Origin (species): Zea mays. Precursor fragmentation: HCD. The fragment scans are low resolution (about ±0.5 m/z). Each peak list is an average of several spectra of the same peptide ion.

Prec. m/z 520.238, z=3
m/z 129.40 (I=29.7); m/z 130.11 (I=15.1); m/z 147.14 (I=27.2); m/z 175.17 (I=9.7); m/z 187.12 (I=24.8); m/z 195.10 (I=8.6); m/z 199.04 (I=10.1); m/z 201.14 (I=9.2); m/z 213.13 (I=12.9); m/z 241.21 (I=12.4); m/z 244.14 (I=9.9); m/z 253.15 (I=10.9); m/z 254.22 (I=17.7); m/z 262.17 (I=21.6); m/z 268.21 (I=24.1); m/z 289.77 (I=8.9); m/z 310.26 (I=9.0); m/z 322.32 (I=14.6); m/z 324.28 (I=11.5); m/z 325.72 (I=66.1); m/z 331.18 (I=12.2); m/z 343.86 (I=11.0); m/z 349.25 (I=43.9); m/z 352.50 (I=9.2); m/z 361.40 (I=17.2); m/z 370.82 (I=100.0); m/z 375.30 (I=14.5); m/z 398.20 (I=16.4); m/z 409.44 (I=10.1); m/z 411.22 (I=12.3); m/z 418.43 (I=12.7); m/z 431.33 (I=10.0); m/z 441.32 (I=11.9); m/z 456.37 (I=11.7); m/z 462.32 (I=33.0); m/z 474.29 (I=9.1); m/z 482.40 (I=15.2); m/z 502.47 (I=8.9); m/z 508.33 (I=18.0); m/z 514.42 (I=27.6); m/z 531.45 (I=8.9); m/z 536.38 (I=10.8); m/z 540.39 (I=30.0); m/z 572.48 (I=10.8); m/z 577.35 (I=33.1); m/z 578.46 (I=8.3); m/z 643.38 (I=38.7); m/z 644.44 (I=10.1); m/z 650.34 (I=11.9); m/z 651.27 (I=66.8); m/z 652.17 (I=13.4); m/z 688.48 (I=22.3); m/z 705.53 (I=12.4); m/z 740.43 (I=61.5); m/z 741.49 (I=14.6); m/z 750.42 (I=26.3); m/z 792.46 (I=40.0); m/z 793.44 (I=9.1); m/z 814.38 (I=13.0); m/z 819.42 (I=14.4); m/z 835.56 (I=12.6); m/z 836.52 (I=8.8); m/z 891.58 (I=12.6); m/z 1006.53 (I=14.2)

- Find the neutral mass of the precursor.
  1557.692 Da. Working: subtract the proton mass 1.00728 from the m/z, then multiply by 3.

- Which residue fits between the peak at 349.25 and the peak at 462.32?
  A residue mass of 113.08, that of leucine or isoleucine (L/I), matches the observed gap of 113.07.

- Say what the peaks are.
  y1-NH3	130.11
y1	147.14
y3^2	175.17
y2-H2O	244.14
y2	262.17
y3-H2O	331.18
y3	349.25
b4-H2O	398.20
y4	462.32
parent-H2O^3	514.42
b10-H2O^2	540.39
y10^2	572.48
y5	577.35
y5+i	578.46
b6-H2O	650.34
y12^2 or b6-NH3	651.27
y6	705.53
y7	792.46
y7+i	793.44
y8	891.58
y9	1006.53

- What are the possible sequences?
  QESAHDVSQDISDK
Assignment confidence: 99%